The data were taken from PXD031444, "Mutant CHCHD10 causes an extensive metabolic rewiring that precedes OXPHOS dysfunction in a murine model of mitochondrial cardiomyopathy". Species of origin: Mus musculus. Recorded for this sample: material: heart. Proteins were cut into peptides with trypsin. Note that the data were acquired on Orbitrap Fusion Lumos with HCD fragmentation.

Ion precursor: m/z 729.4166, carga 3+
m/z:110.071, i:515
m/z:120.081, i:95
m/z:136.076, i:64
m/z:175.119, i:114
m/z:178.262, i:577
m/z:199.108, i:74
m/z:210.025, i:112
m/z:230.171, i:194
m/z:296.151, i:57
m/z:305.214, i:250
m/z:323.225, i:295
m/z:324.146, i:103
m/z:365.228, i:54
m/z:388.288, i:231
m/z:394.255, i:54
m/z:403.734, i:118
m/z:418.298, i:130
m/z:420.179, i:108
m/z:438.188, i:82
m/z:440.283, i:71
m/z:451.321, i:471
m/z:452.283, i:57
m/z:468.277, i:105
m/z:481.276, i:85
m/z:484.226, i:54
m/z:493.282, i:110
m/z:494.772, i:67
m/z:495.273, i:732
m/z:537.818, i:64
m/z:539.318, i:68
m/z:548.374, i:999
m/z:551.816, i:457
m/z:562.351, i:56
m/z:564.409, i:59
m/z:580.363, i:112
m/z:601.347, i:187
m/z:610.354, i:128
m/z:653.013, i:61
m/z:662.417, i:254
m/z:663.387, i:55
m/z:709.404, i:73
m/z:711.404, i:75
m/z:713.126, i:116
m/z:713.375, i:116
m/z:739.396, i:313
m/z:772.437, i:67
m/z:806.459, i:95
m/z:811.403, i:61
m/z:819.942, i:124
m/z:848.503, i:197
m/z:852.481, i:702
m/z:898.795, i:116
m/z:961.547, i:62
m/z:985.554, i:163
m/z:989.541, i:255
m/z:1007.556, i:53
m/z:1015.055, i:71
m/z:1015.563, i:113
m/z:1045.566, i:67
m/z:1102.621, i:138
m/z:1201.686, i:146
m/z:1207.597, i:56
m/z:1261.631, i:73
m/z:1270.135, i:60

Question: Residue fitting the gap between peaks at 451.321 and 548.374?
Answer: The step is 97.053; proline (P) has residue mass 97.053 and matches it.

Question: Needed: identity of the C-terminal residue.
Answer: It is lysine (K).

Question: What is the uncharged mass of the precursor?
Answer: Result 2185.228 Da; calc: (m/z − 1.00728) × 3.

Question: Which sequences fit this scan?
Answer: [TMTpro]-YAAELHLVHWNPK[TMTpro]
Reliability: 99%

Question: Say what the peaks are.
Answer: 548.374 is y2; 495.273 is b6²⁺; 852.481 is b5; 110.071 is Imm-H; 451.321 is y1; 551.816 is b7²⁺; 739.396 is b4; 989.541 is b6; 662.417 is y3; 305.214 is cleaved tag; 848.503 is y4; 601.347 is b8²⁺; 985.554 is y5; 1201.686 is b8; 1102.621 is b7; 610.354 is b3; 819.942 is b11²⁺; 493.282 is y5²⁺; 468.277 is b1; 324.146 is internal-HW; 438.188 is internal-HWN; 711.404 is a4; 440.283 is a1; 539.318 is b2; 136.076 is Imm-Y; 961.547 is a6; 296.151 is internal-HW-CO